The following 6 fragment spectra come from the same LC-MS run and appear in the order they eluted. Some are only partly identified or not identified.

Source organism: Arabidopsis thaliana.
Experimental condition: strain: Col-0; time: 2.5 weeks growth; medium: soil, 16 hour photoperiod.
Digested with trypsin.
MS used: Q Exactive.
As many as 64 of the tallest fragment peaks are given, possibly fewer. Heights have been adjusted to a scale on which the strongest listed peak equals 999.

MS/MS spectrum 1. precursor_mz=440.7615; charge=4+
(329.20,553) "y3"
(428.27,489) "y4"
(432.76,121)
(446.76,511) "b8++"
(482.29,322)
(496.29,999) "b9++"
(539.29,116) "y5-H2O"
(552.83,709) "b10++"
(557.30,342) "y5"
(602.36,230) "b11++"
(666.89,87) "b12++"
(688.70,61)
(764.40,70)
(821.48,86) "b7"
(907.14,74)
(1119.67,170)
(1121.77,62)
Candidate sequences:
#1 KKQEGLHAVIVEVGPR	high, 90%
Elemental formula: C78H134N24O22 | Calculated mass: 1759.0105 Da | Precursor mass error: +3.7 ppm

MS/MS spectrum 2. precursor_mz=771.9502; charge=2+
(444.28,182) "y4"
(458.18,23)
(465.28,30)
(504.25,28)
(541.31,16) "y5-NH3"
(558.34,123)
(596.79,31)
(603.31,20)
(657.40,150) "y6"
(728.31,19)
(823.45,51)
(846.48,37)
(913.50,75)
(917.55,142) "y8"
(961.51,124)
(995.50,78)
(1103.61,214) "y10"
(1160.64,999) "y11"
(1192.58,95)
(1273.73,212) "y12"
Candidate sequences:
#1 VGLIGGEFIVNPTVK	high, 90%
Elemental formula: C72H119N17O20 | Calculated mass: 1541.8817 Da | Precursor mass error: +2.7 ppm

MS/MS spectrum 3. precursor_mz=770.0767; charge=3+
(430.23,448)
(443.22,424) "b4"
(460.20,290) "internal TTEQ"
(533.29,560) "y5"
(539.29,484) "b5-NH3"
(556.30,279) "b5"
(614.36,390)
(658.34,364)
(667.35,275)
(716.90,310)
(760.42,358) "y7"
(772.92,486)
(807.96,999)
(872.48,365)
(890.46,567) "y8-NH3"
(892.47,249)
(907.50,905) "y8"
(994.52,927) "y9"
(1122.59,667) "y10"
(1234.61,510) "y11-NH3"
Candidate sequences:
#1 ISNQIVSLTTEQSFNIGLESK	high, 90%
Elemental formula: C100H166N26O36 | Calculated mass: 2307.1958 Da | Precursor mass error: +5.4 ppm

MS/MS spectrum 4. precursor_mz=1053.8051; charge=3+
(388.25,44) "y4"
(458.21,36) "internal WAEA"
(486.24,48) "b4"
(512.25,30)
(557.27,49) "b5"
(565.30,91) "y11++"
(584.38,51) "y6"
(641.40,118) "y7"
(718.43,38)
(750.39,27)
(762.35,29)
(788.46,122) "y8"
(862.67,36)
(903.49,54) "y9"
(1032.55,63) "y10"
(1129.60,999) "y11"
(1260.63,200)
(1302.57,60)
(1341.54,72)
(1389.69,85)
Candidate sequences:
#1 VWAEAPDEKYEC[Carbamidomethyl]EFEM[Oxidation]PEDFGPVGAIK	high, 85%
Elemental formula: C142H203N31O47S2 | Calculated mass: 3158.3889 Da | Precursor mass error: +1.4 ppm

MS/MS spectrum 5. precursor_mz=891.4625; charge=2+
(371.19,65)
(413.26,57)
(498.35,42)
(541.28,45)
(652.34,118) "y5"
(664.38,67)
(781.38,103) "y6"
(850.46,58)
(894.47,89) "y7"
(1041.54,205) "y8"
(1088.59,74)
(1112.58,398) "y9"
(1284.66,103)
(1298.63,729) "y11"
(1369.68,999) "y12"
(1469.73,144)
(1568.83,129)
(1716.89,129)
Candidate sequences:
#1 IEAVAGEAFIEYINSR	high, 90%
Elemental formula: C80H124N20O26 | Calculated mass: 1780.8996 Da | Precursor mass error: +6.1 ppm

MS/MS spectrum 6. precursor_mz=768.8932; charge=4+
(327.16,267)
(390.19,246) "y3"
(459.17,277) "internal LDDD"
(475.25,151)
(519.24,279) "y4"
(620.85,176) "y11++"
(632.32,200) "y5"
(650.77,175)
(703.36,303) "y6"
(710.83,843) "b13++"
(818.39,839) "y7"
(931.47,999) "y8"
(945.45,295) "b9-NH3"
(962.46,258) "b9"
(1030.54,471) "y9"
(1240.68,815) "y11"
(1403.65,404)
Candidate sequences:
#1 QEVHTNGPVLDDDILADPLVIDAIENEK	low, 45%
#2 QEVHTNGPVLDDDIIADPLVIDAIENEK	low, 45%
Leucine and isoleucine cannot be told apart here.